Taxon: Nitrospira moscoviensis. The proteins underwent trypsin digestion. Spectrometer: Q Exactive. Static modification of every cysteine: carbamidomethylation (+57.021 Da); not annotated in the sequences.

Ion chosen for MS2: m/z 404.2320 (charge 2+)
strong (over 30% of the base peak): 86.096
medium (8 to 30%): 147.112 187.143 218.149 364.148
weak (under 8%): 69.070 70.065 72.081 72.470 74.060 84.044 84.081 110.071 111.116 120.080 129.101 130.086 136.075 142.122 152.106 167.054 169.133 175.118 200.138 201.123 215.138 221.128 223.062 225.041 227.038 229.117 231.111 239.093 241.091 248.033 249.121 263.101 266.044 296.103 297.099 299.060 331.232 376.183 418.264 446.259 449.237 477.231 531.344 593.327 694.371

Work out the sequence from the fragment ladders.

Precursor at m/z 404.2320 and 2+, hence neutral mass 806.449 Da.

y ions: C-terminus first, starting mass water plus a proton (19.018):
y1 147.112: +128.094 = K
y2 218.149: +71.037 = A
y3 331.232: +113.083 = L/I
y4 446.259: +115.027 = D
y5 593.327: +147.068 = F
y6 694.371: +101.044 = T
Delta (MH+ - last y): 113.09 = L/I

b series, N-terminal end first, starting from the mass of a proton (1.007):
b2 215.138: +214.131 = possibly L/I + T
b4 477.231: +262.093 = possibly D + F, or M + M
From the last b ion to the whole peptide (MH+, less water): 312.22 = tentatively R + R

matched_peptide = ITFDIAK; calculated_mass = 806.454 Da. These steps cannot tell L from I.

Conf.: confident, 99%
Peak assignments:
immonium T 74.060
immonium K-NH3 84.081
immonium L/I 86.096
immonium F 120.080
y1-H2O 129.101
y1-NH3 130.086
y1 147.112
a2 187.143
y2-H2O 200.138
y2-NH3 201.123
b2 215.138
y2 218.149
internal TF-CO 221.128
internal DI 229.117
internal TF-H2O 231.111
internal TF 249.121
internal FD 263.101
y3 331.232
internal TFD 364.148
internal FDI 376.183
y4 446.259
a4 449.237
b4 477.231
y5 593.327
y6 694.371